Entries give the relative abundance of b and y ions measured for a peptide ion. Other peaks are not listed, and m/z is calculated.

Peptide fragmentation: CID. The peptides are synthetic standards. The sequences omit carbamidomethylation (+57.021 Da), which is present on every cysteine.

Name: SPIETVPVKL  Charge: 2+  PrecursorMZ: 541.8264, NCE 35
185.092 / 5 (b2)
260.197 / 25 (y2)
278.197 / 1 (y5++)
298.176 / 13 (b3)
328.721 / 1 (y6++)
359.265 / 2 (y3)
393.242 / 1 (y7++)
427.219 / 24 (b4)
449.784 / 15 (y8++)
456.318 / 100 (y4)
476.279 / 6 (b9++)
498.310 / 28 (y9++)
528.266 / 12 (b5)
555.386 / 18 (y5)
627.335 / 36 (b6)
656.434 / 43 (y6)
724.388 / 2 (b7)
785.477 / 46 (y7)
823.456 / 37 (b8)
898.561 / 22 (y8)
951.551 / 5 (b9)
995.614 / 1 (y9)

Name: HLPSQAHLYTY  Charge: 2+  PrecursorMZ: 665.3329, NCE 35
251.150 / 56 (b2)
282.150 / 1 (b5++)
283.129 / 5 (y2)
348.203 / 1 (b3)
384.190 / 1 (y6++)
386.198 / 14 (b7++)
435.235 / 1 (b4)
442.741 / 23 (b8++)
446.192 / 4 (y3)
448.219 / 1 (y7++)
491.735 / 1 (y8++)
524.272 / 41 (b9++)
540.261 / 1 (y9++)
559.276 / 2 (y4)
563.294 / 2 (b5)
574.796 / 38 (b10++)
596.803 / 5 (y10++)
634.331 / 13 (b6)
696.335 / 5 (y5)
767.372 / 2 (y6)
771.390 / 11 (b7)
884.474 / 18 (b8)
895.431 / 1 (y7)
982.463 / 1 (y8)
1047.537 / 7 (b9)
1079.516 / 100 (y9)
1148.585 / 1 (b10)
1192.600 / 3 (y10)

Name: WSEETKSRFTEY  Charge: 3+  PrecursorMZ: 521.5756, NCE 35
182.081 / 62 (y1)
274.119 / 8 (b2)
311.124 / 9 (y2)
358.174 / 4 (y5++)
381.177 / 1 (b6++)
401.690 / 1 (y6++)
403.161 / 3 (b3)
412.171 / 3 (y3)
465.738 / 6 (y7++)
516.261 / 6 (y8++)
532.204 / 5 (b4)
559.240 / 4 (y4)
576.278 / 2 (b9++)
580.783 / 14 (y9++)
626.801 / 2 (b10++)
633.251 / 1 (b5)
645.304 / 67 (y10++)
688.820 / 100 (y11++)
691.323 / 46 (b11++)
715.341 / 3 (y5)
761.346 / 1 (b6)
802.373 / 17 (y6)
848.378 / 1 (b7)
930.468 / 1 (y7)
1004.480 / 1 (b8)
1031.516 / 1 (y8)
1160.558 / 1 (y9)
1252.596 / 1 (b10)

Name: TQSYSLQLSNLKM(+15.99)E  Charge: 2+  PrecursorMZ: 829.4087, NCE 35
230.114 / 1 (b2)
295.096 / 31 (y2)
317.146 / 5 (b3)
423.191 / 51 (y3)
480.209 / 3 (b4)
536.275 / 24 (y4)
546.292 / 1 (y9++)
567.241 / 4 (b5)
650.318 / 40 (y5)
671.340 / 3 (y11++)
680.325 / 9 (b6)
714.856 / 22 (y12++)
737.350 / 100 (y6)
755.882 / 23 (b13++)
808.384 / 12 (b7)
850.434 / 62 (y7)
921.468 / 28 (b8)
978.492 / 42 (y8)
1008.500 / 14 (b9)
1091.577 / 29 (y9)
1122.543 / 11 (b10)
1178.609 / 53 (y10)
1235.627 / 63 (b11)
1341.672 / 23 (y11)
1363.722 / 42 (b12)
1428.704 / 65 (y12)
1510.757 / 1 (b13)
1556.762 / 1 (y13)

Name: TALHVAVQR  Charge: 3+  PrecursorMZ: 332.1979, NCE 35
152.092 / 1 (y2++)
173.092 / 10 (b2)
175.119 / 1 (y1)
201.627 / 1 (y3++)
212.121 / 1 (b4++)
237.145 / 1 (y4++)
261.655 / 2 (b5++)
286.679 / 3 (y5++)
297.174 / 3 (b6++)
303.178 / 3 (y2)
346.708 / 1 (b7++)
355.209 / 5 (y6++)
402.246 / 6 (y3)
410.737 / 1 (b8++)
411.751 / 100 (y7++)
423.235 / 3 (b4)
447.269 / 35 (y8++)
473.283 / 5 (y4)
522.303 / 1 (b5)
572.352 / 4 (y5)
593.341 / 1 (b6)
692.409 / 1 (b7)
709.410 / 1 (y6)

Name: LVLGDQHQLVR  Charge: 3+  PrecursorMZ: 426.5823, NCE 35
175.119 / 1 (y1)
194.139 / 1 (y3++)
213.160 / 10 (b2)
258.169 / 1 (y4++)
274.187 / 1 (y2)
326.244 / 1 (b3)
382.208 / 2 (b7++)
387.271 / 1 (y3)
390.727 / 2 (y6++)
448.241 / 1 (y7++)
476.752 / 10 (y8++)
498.292 / 1 (b5)
502.780 / 1 (b9++)
515.330 / 1 (y4)
533.294 / 100 (y9++)
552.314 / 1 (b10++)
582.828 / 2 (y10++)
626.351 / 1 (b6)
652.389 / 1 (y5)
763.410 / 1 (b7)
780.448 / 1 (y6)
891.468 / 1 (b8)
952.496 / 1 (y8)

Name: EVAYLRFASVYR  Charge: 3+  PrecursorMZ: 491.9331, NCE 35
175.119 / 1 (y1)
219.129 / 1 (y3++)
229.118 / 2 (b2)
262.645 / 6 (y4++)
298.164 / 2 (y5++)
300.155 / 1 (b3)
338.182 / 9 (y2)
366.706 / 1 (b6++)
371.698 / 2 (y6++)
437.251 / 9 (y3)
440.240 / 1 (b7++)
449.748 / 46 (y7++)
463.219 / 1 (b4)
475.758 / 1 (b8++)
506.290 / 100 (y8++)
519.274 / 1 (b9++)
524.283 / 65 (y4)
568.809 / 1 (b10++)
576.303 / 1 (b5)
587.822 / 23 (y9++)
595.320 / 7 (y5)
623.341 / 28 (y10++)
650.340 / 1 (b11++)
672.875 / 1 (y11++)
732.404 / 1 (b6)
742.388 / 4 (y6)
879.472 / 1 (b7)

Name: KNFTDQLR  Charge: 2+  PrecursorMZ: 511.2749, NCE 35
175.119 / 3 (y1)
243.145 / 3 (b2)
246.134 / 1 (b4++)
266.148 / 1 (y4++)
288.203 / 2 (y2)
303.648 / 1 (b5++)
316.672 / 1 (y5++)
390.206 / 4 (y6++)
390.214 / 4 (b3)
416.262 / 34 (y3)
424.219 / 1 (b7++)
447.227 / 1 (y7++)
491.261 / 2 (b4)
531.289 / 8 (y4)
606.288 / 20 (b5)
632.336 / 25 (y5)
734.347 / 1 (b6)
779.405 / 44 (y6)
847.431 / 3 (b7)
893.448 / 100 (y7)

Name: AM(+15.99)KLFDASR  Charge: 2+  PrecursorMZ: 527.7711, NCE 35
175.119 / 5 (y1)
219.080 / 16 (b2)
224.611 / 1 (y4++)
262.151 / 4 (y2)
298.145 / 2 (y5++)
304.167 / 1 (b5++)
333.188 / 47 (y3)
347.175 / 14 (b3)
397.199 / 6 (b7++)
418.735 / 51 (y7++)
440.715 / 5 (b8++)
448.215 / 21 (y4)
460.259 / 27 (b4)
492.253 / 18 (y8++)
595.283 / 97 (y5)
607.327 / 8 (b5)
708.367 / 100 (y6)
722.354 / 30 (b6)
793.391 / 3 (b7)
836.462 / 56 (y7)
880.423 / 4 (b8)
983.498 / 1 (y8)

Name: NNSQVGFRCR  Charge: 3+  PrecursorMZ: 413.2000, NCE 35
175.119 / 1 (y1)
229.093 / 17 (b2)
246.129 / 1 (y3++)
316.125 / 2 (b3)
319.663 / 2 (y4++)
335.150 / 2 (y2)
348.174 / 24 (y5++)
397.708 / 15 (y6++)
444.184 / 1 (b4)
461.737 / 30 (y7++)
491.251 / 1 (y3)
505.253 / 100 (y8++)
532.241 / 1 (b9++)
543.252 / 1 (b5)
562.275 / 26 (y9++)
600.274 / 1 (b6)
638.319 / 1 (y4)
695.341 / 1 (y5)
747.342 / 1 (b7)
794.409 / 1 (y6)

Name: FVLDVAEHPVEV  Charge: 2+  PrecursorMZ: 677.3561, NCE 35
247.129 / 22 (y2)
247.144 / 22 (b2)
346.197 / 1 (y3)
355.179 / 1 (y6++)
360.228 / 7 (b3)
390.698 / 1 (y7++)
440.232 / 1 (y8++)
443.250 / 17 (y4)
475.255 / 14 (b4)
497.746 / 1 (y9++)
504.761 / 1 (b9++)
554.288 / 16 (y10++)
554.295 / 16 (b10++)
574.324 / 24 (b5)
580.309 / 19 (y5)
603.822 / 1 (y11++)
618.817 / 100 (b11++)
645.361 / 12 (b6)
709.352 / 15 (y6)
774.403 / 16 (b7)
780.389 / 58 (y7)
879.457 / 19 (y8)
911.462 / 30 (b8)
994.484 / 33 (y9)
1008.515 / 2 (b9)
1107.568 / 94 (y10)
1107.583 / 94 (b10)
1206.636 / 1 (y11)
1236.626 / 7 (b11)

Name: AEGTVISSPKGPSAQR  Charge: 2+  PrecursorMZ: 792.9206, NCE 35
258.108 / 3 (b3)
303.178 / 1 (y2)
359.156 / 3 (b4)
374.215 / 2 (y3)
420.738 / 3 (y8++)
458.225 / 6 (b5)
461.247 / 1 (y4)
464.254 / 3 (y9++)
507.770 / 2 (y10++)
514.275 / 1 (b11++)
558.299 / 14 (y5)
564.312 / 13 (y11++)
571.309 / 5 (b6)
606.317 / 1 (b13++)
613.846 / 19 (y12++)
615.321 / 39 (y6)
658.341 / 3 (b7)
664.370 / 9 (y13++)
692.881 / 57 (y14++)
743.416 / 6 (y7)
745.373 / 4 (b8)
757.402 / 16 (y15++)
840.469 / 84 (y8)
842.425 / 1 (b9)
927.501 / 44 (y9)
970.520 / 5 (b10)
1014.533 / 100 (y10)
1027.542 / 7 (b11)
1124.595 / 1 (b12)
1127.617 / 50 (y11)
1211.627 / 1 (b13)
1226.685 / 11 (y12)
1282.664 / 1 (b14)
1327.733 / 1 (y13)
1384.754 / 2 (y14)
1410.722 / 3 (b15)

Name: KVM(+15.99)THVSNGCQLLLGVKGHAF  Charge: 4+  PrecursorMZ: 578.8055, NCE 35
166.086 / 6 (y1)
187.104 / 2 (y5+++)
188.107 / 1 (b3++)
205.109 / 1 (b5+++)
216.106 / 1 (y4++)
220.127 / 1 (y6+++)
228.171 / 2 (b2)
237.123 / 7 (y2)
238.132 / 2 (b6+++)
239.134 / 2 (y7+++)
267.143 / 3 (b7+++)
276.829 / 10 (y8+++)
280.153 / 3 (y5++)
305.157 / 2 (b8+++)
307.160 / 8 (b5++)
314.524 / 2 (y9+++)
324.164 / 3 (b9+++)
352.218 / 2 (y10+++)
356.694 / 10 (b6++)
358.198 / 8 (y7++)
374.182 / 9 (y3)
375.206 / 5 (b3)
377.508 / 4 (b10+++)
394.905 / 3 (y11+++)
400.210 / 18 (b7++)
414.740 / 22 (y8++)
420.194 / 8 (b11+++)
431.204 / 16 (y4)
448.248 / 6 (y12+++)
457.232 / 14 (b8++)
467.255 / 4 (y13+++)
471.282 / 12 (y9++)
476.254 / 4 (b4)
485.742 / 17 (b9++)
495.583 / 15 (b13+++)
505.270 / 10 (y14+++)
527.824 / 4 (y10++)
533.278 / 25 (b14+++)
534.280 / 23 (y15+++)
552.285 / 17 (b15+++)
559.299 / 42 (y5)
565.758 / 31 (b10++)
567.303 / 100 (y16+++)
585.308 / 4 (b16+++)
591.853 / 7 (y11++)
613.313 / 34 (b5)
628.006 / 2 (b17+++)
629.787 / 60 (b11++)
646.672 / 6 (y18+++)
647.013 / 10 (b18+++)
658.367 / 16 (y6)
671.869 / 17 (y12++)
686.329 / 91 (b12++)
692.700 / 30 (b19+++)
695.684 / 13 (y19+++)
700.379 / 41 (y13++)
712.381 / 14 (b6)
715.389 / 92 (y7)
716.379 / 78 (b20+++)
728.707 / 50 (y20+++)
742.871 / 53 (b13++)
757.401 / 32 (y14++)
799.413 / 17 (b14++)
799.413 / 17 (b7)
800.917 / 81 (y15++)
827.924 / 5 (b15++)
828.473 / 38 (y8)
850.451 / 8 (y16++)
877.458 / 4 (b16++)
913.456 / 4 (b8)
918.981 / 2 (y17++)
941.505 / 10 (b17++)
941.557 / 10 (y9)
969.504 / 2 (y18++)
970.477 / 5 (b9)
1038.546 / 1 (b19++)
1043.022 / 1 (y19++)
1054.641 / 1 (y10)
1092.556 / 1 (y20++)
1130.508 / 1 (b10)